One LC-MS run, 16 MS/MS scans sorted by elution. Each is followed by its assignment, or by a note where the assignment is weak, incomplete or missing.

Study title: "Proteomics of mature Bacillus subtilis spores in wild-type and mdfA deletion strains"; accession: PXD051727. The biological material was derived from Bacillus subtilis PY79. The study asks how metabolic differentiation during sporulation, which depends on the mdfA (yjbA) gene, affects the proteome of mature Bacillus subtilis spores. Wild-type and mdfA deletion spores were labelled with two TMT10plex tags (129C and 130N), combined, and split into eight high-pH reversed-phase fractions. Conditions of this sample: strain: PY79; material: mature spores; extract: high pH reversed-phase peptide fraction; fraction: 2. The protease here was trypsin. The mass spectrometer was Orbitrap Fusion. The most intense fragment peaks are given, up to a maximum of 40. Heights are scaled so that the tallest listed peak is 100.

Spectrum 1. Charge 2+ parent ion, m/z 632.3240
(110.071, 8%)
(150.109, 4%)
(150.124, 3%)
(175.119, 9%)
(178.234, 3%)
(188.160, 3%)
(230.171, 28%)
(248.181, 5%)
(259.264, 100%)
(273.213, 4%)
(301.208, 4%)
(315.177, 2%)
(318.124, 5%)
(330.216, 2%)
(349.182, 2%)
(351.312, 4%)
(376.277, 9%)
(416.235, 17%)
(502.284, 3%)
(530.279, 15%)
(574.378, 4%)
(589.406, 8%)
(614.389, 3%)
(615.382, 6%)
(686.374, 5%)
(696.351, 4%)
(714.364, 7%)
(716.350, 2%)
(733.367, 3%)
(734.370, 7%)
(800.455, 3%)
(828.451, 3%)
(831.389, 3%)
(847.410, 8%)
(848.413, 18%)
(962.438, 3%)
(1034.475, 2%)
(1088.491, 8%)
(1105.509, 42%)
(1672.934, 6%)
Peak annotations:
* 175.119 = y1 +R
* 733.367 = y6
* 847.410 = y7 +N
* 962.438 = y8 +D
* 301.208 = b1 +(+229.16)-A
* 416.235 = b2 +D
* 530.279 = b3 +N
* 714.364 = b5 +PS
* 318.124 = y2-17
* 696.351 = b5-18
* 273.213 = a1
* 502.284 = a3
* 230.171 = cleaved tag
* 734.370 = y6 13C
* 848.413 = y7 13C
Sequence: (+229.16)-ADNPSLTC(+57.02)R as its M+1 isotope (secure, 99%)
Cleavages seen: 5 of 8; Protein match: Riboflavin biosynthesis protein RibD (ribD, P17618); Observed mass: 1262.633 Da (M+1 peak); Order not shown by the fragments: P4-S5, L6-C8

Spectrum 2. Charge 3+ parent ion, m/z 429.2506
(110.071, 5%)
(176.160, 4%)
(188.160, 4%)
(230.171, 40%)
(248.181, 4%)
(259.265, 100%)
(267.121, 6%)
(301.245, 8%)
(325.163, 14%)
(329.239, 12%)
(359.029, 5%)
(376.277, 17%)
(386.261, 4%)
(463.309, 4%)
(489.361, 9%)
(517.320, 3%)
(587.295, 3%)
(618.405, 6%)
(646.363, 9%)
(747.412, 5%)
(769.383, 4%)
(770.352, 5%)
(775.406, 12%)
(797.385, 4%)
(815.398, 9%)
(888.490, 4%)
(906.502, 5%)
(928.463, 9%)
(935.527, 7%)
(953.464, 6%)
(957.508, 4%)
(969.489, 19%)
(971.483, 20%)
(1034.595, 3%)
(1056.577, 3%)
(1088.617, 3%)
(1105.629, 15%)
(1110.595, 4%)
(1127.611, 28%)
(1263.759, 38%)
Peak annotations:
* 376.277 = y1 +K(+229.16)
* 489.361 = y2 +I
* 957.508 = y6
* 329.239 = b1 +(+229.16)-V
* 517.320 = b3 +TS
* 646.363 = b4 +E
* 797.385 = b5 +E(+21.98)
* 301.245 = a1
* 230.171 = cleaved tag
Sequence: (+229.16)-VTSEEIK(+229.16) with a sodium ion in place of a proton (+21.982 Da) (unlocalised) (uncertain, 40%)
Observed mass: 1284.730 Da

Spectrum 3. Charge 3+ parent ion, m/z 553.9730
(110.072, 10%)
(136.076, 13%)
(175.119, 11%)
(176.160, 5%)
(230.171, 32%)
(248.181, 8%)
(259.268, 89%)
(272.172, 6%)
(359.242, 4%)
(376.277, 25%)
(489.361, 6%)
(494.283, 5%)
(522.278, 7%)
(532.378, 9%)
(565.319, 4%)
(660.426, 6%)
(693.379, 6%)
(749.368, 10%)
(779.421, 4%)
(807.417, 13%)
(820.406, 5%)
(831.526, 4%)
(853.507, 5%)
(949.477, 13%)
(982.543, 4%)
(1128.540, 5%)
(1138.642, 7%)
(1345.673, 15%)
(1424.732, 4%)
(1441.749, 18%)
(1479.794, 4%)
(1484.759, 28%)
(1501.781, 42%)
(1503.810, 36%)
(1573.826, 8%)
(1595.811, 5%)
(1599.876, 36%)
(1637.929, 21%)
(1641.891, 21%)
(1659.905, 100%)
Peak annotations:
* 175.119 = y1 +R
* 532.378 = y2 +K(+229.16)
* 853.507 = y5 +GIE(+21.98)
* 982.543 = y6 +E
* 1138.642 = y8 +VG
* 522.278 = b2 +(+229.16)-YE
* 807.417 = b5 +VGE
* 1128.540 = b8 +GIE(+21.98)
* 494.283 = a2
* 1659.905 = precursor
* 136.076 = imm. Y
* 230.171 = cleaved tag
Sequence: (+229.16)-YEVGEGIEK(+229.16)R plus a sodium ion in place of a proton (+21.982 Da), site not determined (uncertain, 40%)
Observed mass: 1658.897 Da

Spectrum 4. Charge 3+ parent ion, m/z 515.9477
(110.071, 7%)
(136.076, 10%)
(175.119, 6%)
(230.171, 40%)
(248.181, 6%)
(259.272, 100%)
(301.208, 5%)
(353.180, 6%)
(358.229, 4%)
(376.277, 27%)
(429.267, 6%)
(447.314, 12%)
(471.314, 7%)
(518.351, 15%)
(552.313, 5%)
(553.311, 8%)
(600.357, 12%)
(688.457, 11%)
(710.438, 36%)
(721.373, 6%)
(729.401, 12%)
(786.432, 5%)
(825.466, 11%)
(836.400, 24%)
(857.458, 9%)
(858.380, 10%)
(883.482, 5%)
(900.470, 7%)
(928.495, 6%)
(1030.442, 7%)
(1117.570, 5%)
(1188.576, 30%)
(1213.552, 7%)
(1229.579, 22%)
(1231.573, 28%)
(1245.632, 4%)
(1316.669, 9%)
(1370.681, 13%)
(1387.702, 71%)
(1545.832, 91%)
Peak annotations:
* 376.277 = y1 +K(+229.16)
* 688.457 = y4 +IAQ
* 825.466 = y5 +D(+21.98)
* 1117.570 = y7 +YE
* 1245.632 = y8 +Q
* 301.208 = b1 +(+229.16)-A
* 429.267 = b2 +Q
* 721.373 = b4 +YE
* 858.380 = b5 +D(+21.98)
* 1545.832 = precursor
* 136.076 = imm. Y
* 230.171 = cleaved tag
Sequence: (+229.16)-AQYEDIAQK(+229.16) + a sodium ion in place of a proton (+21.982 Da) (site open) (uncertain, 40%)
Observed mass: 1544.821 Da

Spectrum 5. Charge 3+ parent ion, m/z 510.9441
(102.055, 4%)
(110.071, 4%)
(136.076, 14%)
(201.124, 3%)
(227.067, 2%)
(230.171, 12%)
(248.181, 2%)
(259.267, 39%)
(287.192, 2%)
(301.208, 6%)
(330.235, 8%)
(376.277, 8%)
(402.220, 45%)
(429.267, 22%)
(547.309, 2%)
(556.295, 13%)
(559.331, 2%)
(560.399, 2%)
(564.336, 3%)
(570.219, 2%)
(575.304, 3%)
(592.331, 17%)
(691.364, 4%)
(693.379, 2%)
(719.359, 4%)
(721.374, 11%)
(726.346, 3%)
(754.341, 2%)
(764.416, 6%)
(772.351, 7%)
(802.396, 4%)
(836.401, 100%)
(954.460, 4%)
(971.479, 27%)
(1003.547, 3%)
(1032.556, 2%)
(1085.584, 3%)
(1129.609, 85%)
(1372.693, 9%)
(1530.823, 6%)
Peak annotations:
* 376.277 = y1 +K(+229.16)
* 560.399 = y3 +AI
* 1032.556 = y7
* 1129.609 = y8 +P
* 287.192 = b1 +(+229.16)-G
* 402.220 = b2 +D
* 556.295 = b4 +PG
* 719.359 = b5 +Y
* 802.396 = b6-18
* 691.364 = a5
* 1530.823 = precursor
* 570.219 = internal-PGYTE(+21.98)
* 136.076 = imm. Y
* 230.171 = cleaved tag
Sequence: (+229.16)-GDPGYTEAIK(+229.16) plus a sodium ion in place of a proton (+21.982 Da), site not determined (probable, 90%)
Protein match: Uncharacterized FAD-linked oxidoreductase YvdP (yvdP, O06997); Observed mass: 1529.810 Da

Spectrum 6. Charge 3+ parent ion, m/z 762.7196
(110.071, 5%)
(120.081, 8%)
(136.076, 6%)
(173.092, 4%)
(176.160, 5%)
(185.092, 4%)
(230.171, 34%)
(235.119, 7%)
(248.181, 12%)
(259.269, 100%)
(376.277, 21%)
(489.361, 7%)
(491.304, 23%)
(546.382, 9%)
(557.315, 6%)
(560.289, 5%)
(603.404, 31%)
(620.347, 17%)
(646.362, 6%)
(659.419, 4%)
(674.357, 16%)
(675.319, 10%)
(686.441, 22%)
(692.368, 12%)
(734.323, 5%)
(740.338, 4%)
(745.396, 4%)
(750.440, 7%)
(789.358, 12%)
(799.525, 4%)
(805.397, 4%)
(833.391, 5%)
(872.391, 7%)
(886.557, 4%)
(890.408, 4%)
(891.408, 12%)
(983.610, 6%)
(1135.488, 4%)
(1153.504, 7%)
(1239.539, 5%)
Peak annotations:
* 376.277 = y1 +K(+229.16)
* 489.361 = y2 +L
* 546.382 = y3 +G
* 603.404 = y4 +G
* 750.440 = y5 +M(+15.99)
* 734.323 = b7
* 833.391 = b8 +V
* 1239.539 = b11 +NYE
* 686.441 = y5-64
* 799.525 = y6-64
* 886.557 = y7-64
* 983.610 = y8-64
* 173.092 = a2
* 805.397 = a8
* 740.338 = internal-PHVNYE
* 110.071 = imm. H
* 136.076 = imm. Y
* 230.171 = cleaved tag
Sequence: AEGQNPHVNYEPSIM(+15.99)GGLK(+229.16) (probable, 90%)
Mass error: +2.5 ppm; Cleavages seen: 8 of 18; Protein match: Catalase X (katX, P94377); Observed mass: 2285.137 Da; Order not shown by the fragments: A1-H7, N9-E11, P12-I14

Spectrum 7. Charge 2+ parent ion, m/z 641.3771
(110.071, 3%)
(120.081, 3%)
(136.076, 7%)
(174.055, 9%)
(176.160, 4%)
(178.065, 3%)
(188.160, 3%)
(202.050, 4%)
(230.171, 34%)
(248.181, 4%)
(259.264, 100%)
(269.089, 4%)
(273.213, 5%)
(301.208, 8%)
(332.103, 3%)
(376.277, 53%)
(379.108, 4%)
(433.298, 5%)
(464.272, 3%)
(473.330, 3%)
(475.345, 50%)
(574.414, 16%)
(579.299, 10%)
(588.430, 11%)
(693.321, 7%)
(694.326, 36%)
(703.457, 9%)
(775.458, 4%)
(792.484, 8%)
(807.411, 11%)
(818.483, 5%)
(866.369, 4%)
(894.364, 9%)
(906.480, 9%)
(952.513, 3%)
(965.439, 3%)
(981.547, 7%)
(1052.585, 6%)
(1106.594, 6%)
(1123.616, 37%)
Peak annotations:
* 376.277 = y1 +K(+229.16)
* 475.345 = y2 +V
* 588.430 = y3 +I
* 703.457 = y4 +D
* 818.483 = y5 +N(+0.98)
* 981.547 = y6 +Y
* 301.208 = b1 +(+229.16)-A
* 464.272 = b2 +Y
* 579.299 = b3 +N(+0.98)
* 694.326 = b4 +D
* 807.411 = b5 +I
* 906.480 = b6 +V
* 273.213 = a1
* 136.076 = imm. Y
* 230.171 = cleaved tag
Sequence: (+229.16)-AYN(+0.98)DIVK(+229.16) (secure, 99%)
Mass error: +1.1 ppm; Cleavages seen: 6 of 6; Protein match: Fumarate hydratase class II (fumC, P07343); Observed mass: 1280.740 Da; Order not shown by the fragments: none

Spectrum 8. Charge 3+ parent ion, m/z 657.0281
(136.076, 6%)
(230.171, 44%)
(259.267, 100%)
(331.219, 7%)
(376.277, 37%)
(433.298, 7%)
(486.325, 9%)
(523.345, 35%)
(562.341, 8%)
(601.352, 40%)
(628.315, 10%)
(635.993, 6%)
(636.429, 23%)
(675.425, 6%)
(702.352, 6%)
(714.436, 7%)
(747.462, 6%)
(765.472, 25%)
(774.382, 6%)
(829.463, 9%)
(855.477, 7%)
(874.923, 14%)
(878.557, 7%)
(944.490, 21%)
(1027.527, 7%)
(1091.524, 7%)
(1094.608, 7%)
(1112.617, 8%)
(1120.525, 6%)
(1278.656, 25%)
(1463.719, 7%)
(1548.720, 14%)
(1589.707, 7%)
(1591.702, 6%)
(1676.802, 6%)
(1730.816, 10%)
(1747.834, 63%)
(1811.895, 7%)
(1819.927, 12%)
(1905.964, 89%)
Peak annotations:
* 376.277 = y1 +K(+229.16)
* 523.345 = y2 +F
* 636.429 = y3 +L
* 765.472 = y4 +E
* 878.557 = y5 +I
* 486.325 = b2 +K(+229.16)Q
* 601.352 = b3 +D
* 714.436 = b4 +I
* 829.463 = b5 +D
* 944.490 = b6 +D
* 1091.524 = b7 +M(+15.99)
* 747.462 = y4-18
* 1027.527 = b7-64
* 230.171 = cleaved tag
Sequence: K(+229.16)QDIDDM(+15.99)IELFK(+229.16) (secure, 98%)
Mass error: -1.0 ppm; Cleavages seen: 10 of 11; Protein match: AB hydrolase superfamily protein YisY (yisY, O06734); Observed mass: 1968.062 Da; Order not shown by the fragments: K1-Q2

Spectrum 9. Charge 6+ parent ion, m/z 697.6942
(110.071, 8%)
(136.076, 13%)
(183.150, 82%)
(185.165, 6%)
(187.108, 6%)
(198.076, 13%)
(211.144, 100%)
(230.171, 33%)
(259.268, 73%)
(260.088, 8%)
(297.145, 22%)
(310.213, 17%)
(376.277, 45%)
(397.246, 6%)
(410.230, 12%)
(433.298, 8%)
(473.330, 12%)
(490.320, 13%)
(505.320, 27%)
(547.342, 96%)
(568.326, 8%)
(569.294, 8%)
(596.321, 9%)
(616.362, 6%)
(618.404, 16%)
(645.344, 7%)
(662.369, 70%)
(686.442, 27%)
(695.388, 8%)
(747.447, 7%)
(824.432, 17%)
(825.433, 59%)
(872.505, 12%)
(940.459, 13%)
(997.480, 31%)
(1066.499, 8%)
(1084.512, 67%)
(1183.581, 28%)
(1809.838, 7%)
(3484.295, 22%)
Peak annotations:
* 376.277 = y1 +K(+229.16)
* 505.320 = y2 +E
* 618.404 = y3 +L
* 747.447 = y4 +E
* 940.459 = b6
* 110.071 = imm. H
* 230.171 = cleaved tag
Sequence: (+229.16)-LN(+0.98)ESHEELQM(+15.99)THDLLK(+229.16)EEPDTDLQLELEK(+229.16) (uncertain, 55%)
Observed mass: 4180.122 Da

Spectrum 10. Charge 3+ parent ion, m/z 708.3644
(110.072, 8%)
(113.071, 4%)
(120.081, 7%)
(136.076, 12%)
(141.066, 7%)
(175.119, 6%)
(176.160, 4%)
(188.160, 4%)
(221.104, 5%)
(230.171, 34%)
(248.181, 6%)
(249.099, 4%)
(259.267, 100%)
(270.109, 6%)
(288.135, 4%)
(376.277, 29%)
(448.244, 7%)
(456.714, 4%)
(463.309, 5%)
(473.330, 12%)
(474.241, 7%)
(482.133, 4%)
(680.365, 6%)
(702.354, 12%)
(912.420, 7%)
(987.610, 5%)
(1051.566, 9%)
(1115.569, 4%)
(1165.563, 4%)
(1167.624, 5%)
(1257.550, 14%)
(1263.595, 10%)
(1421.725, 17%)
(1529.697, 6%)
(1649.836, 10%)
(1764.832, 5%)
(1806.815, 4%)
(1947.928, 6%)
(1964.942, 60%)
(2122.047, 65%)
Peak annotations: no assignments
Sequence: no peptide assigned
Observed mass: 2122.071 Da

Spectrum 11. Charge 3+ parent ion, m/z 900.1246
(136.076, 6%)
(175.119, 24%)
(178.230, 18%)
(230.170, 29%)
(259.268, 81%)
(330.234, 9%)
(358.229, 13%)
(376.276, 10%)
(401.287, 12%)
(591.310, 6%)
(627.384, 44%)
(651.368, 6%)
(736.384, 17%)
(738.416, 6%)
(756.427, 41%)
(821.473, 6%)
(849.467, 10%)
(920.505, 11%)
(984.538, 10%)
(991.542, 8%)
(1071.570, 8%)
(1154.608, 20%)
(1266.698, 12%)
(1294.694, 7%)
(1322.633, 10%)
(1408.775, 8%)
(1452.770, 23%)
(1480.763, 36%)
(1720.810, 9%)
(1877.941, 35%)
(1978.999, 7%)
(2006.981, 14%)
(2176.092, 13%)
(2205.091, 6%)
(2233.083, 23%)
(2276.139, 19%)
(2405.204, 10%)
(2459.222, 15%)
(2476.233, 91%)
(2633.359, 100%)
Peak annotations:
* 175.119 = y1 +R
* 401.287 = y3 +II
* 627.384 = y5 +PE
* 756.427 = y6 +E
* 984.538 = y8 +LD
* 1071.570 = y9 +S
* 358.229 = b1 +(+229.16)-Q
* 736.384 = b5
* 849.467 = b6 +I
* 920.505 = b7 +A
* 991.542 = b8 +A
* 1480.763 = b13
* 738.416 = y6-18
* 1154.608 = y10-64
* 2176.092 = y21-64
* 330.234 = a1
* 821.473 = a6
* 1452.770 = a13
* 136.076 = imm. Y
* 230.170 = cleaved tag
Sequence: (+229.16)-QTGYGIAAPALADM(+15.99)SLDEPEIIR with a sodium ion in place of a proton (+21.982 Da); the site is not settled (probable, 90%)
Protein match: Stage IV sporulation protein A (spoIVA, P35149); Observed mass: 2697.352 Da

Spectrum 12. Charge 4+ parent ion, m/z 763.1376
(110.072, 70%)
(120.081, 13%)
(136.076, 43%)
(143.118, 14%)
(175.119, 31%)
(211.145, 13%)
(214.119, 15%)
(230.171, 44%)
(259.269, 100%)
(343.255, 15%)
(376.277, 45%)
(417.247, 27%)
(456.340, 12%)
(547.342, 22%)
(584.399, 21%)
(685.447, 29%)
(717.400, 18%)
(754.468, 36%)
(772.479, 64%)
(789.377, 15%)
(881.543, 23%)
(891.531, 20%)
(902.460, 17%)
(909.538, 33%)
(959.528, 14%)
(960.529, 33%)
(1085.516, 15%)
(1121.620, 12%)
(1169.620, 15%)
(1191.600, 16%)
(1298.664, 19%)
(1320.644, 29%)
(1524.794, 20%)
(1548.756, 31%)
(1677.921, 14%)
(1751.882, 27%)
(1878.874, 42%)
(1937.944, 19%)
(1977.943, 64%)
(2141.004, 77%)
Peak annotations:
* 175.119 = y1 +R
* 417.247 = y3 +IE
* 789.377 = y6 +EQD
* 902.460 = y7 +I
* 1169.620 = y10 +GPI
* 1298.664 = y11 +E
* 1548.756 = y13 +LD(+21.98)
* 1878.874 = y16 +TND
* 1977.943 = y17 +V
* 2141.004 = y18 +Y
* 343.255 = b1 +(+229.16)-L
* 456.340 = b2 +I
* 584.399 = b4 +GA
* 685.447 = b5 +T
* 772.479 = b6 +S
* 909.538 = b7 +H
* 1751.882 = b14
* 1937.944 = b16 +EG
* 754.468 = b6-18
* 891.531 = b7-18
* 881.543 = a7
* 211.145 = internal-PI
* 110.072 = imm. H
* 136.076 = imm. Y
* 230.171 = cleaved tag
Sequence: (+229.16)-LIGATSHYVTNDLDEGPIIEQDIER with a sodium ion in place of a proton (+21.982 Da) (unlocalised) (probable, 90%)
Protein match: Formyltetrahydrofolate deformylase (purU, O34990); Observed mass: 3048.521 Da

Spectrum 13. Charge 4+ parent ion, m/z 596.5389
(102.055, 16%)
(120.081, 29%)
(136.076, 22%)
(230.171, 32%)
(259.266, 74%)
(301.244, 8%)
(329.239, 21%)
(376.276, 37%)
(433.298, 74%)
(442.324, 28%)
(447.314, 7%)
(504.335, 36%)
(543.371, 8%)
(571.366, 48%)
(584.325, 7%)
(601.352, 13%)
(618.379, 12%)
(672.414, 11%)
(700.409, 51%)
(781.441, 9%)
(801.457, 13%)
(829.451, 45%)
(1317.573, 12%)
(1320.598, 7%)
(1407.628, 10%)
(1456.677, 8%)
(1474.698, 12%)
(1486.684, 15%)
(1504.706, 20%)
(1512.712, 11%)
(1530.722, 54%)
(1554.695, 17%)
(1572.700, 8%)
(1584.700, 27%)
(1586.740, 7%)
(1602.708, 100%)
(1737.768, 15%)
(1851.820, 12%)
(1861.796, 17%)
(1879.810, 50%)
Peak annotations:
* 376.276 = y1 +K(+229.16)
* 433.298 = y2 +G
* 504.335 = y3 +A
* 618.379 = y4 +N
* 781.441 = y5 +Y
* 1320.598 = y10
* 1407.628 = y11 +S
* 1554.695 = y12 +F
* 329.239 = b1 +(+229.16)-V
* 442.324 = b2 +L
* 571.366 = b3 +E
* 700.409 = b4 +E
* 829.451 = b5 +E
* 1317.573 = b9
* 1602.708 = b12 +LGD
* 1879.810 = b14 +YN
* 601.352 = y4-17
* 1584.700 = b12-18
* 1861.796 = b14-18
* 301.244 = a1
* 543.371 = a3
* 672.414 = a4
* 801.457 = a5
* 1851.820 = a14
* 102.055 = imm. E
* 120.081 = imm. F
* 136.076 = imm. Y
* 230.171 = cleaved tag
Sequence: (+229.16)-VLEEEFSSELGDYNAGK(+229.16) and a calcium ion in place of two protons (+37.947 Da), position not fixed by the fragments (probable, 90%)
Protein match: Uncharacterized protein YkzE (ykzE, O31659); Observed mass: 2382.126 Da

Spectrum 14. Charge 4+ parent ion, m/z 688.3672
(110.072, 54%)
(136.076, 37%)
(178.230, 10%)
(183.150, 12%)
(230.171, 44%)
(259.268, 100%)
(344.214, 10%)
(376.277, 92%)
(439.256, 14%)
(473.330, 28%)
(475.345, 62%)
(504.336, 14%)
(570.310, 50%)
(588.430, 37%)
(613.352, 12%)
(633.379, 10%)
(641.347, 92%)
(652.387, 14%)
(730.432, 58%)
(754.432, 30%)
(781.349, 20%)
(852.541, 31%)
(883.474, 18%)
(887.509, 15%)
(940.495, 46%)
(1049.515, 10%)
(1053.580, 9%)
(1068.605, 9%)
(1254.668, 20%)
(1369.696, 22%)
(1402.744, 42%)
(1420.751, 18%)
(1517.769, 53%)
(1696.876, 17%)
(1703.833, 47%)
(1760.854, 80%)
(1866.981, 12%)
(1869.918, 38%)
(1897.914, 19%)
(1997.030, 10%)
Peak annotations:
* 376.277 = y1 +K(+229.16)
* 475.345 = y2 +V
* 588.430 = y3 +I
* 852.541 = y5 +YT
* 1997.030 = y16
* 344.214 = b2 +(+229.16)-GG
* 570.310 = b4 +PE
* 641.347 = b5 +A
* 754.432 = b6 +I
* 883.474 = b7 +E
* 940.495 = b8 +G
* 1053.580 = b9 +I
* 613.352 = a5
* 110.072 = imm. H
* 136.076 = imm. Y
* 230.171 = cleaved tag
Sequence: (+229.16)-GGPEAIEGILVDNADGHYTIVK(+229.16) and an aluminium ion in place of three protons (+23.958 Da), position not fixed by the fragments (probable, 90%)
Protein match: Spore coat protein B (cotB, P07789); Observed mass: 2749.440 Da

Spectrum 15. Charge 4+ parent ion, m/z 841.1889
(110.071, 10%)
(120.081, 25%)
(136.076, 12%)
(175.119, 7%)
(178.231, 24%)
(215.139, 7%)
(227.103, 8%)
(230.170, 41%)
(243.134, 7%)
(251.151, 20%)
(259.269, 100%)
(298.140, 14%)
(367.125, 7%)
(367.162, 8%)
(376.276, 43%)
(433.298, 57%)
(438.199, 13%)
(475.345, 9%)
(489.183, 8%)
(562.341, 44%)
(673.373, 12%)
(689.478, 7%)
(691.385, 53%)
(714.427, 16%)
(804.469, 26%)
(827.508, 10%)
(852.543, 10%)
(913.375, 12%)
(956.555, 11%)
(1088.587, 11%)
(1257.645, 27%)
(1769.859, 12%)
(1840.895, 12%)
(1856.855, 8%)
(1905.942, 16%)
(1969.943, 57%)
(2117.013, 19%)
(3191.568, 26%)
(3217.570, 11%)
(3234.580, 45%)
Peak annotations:
* 376.276 = y1 +K(+229.16)
* 433.298 = y2 +G
* 562.341 = y3 +E
* 691.385 = y4 +E
* 804.469 = y5 +L
* 251.151 = b2 +IH
* 913.375 = b7
* 1769.859 = b12
* 1840.895 = b13 +A
* 1969.943 = b14 +E
* 2117.013 = b15 +F
* 673.373 = y4-18
* 1905.942 = b14-64
* 215.139 = internal-IT
* 243.134 = internal-LE
* 110.071 = imm. H
* 120.081 = imm. F
* 230.170 = cleaved tag
Sequence: IHEM(+15.99)EEQLQK(+229.16)EEAEFITNLLEEGK(+229.16) (probable, 90%)
Mass error: +3.0 ppm; Cleavages seen: 11 of 23; Protein match: Transcription-repair-coupling factor (mfd, P37474); Observed mass: 3360.726 Da; Order not shown by the fragments: I1-H2, E3-Q7, L8-E12, I16-L19

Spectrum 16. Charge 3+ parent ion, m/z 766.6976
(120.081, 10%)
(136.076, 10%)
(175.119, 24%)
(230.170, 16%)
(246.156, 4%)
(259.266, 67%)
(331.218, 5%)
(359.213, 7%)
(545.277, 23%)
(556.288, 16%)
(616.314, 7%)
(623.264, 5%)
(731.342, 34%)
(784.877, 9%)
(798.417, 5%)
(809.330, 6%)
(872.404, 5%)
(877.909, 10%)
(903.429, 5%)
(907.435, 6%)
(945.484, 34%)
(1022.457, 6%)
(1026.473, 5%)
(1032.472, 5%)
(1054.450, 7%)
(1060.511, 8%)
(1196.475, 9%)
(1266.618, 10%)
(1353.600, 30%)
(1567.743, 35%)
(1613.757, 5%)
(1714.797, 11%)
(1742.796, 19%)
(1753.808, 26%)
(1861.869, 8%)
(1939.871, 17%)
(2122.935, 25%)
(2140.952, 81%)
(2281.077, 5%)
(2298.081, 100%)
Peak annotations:
* 175.119 = y1 +R
* 246.156 = y2 +A
* 556.288 = y4 +FY
* 798.417 = y6 +LE
* 945.484 = y7 +F
* 1060.511 = y8 +D
* 1567.743 = y13
* 1753.808 = y15 +AD
* 1939.871 = y17 +AD
* 359.213 = b1 +(+229.16)-E
* 545.277 = b3 +AD
* 616.314 = b4 +A
* 731.342 = b5 +D
* 903.429 = b7 +TA
* 1054.450 = b8 +E(+21.98)
* 1353.600 = b11 +AID
* 1613.757 = b13 +FL
* 1742.796 = b14 +E
* 331.218 = a1
* 1714.797 = a14
* 2298.081 = precursor
* 120.081 = imm. F
* 136.076 = imm. Y
* 230.170 = cleaved tag
Sequence: (+229.16)-EADADTAEAIDFLEFYAR plus a sodium ion in place of a proton (+21.982 Da), site not determined (probable, 90%)
Protein match: 1-pyrroline-5-carboxylate dehydrogenase (rocA, P39634); Observed mass: 2297.071 Da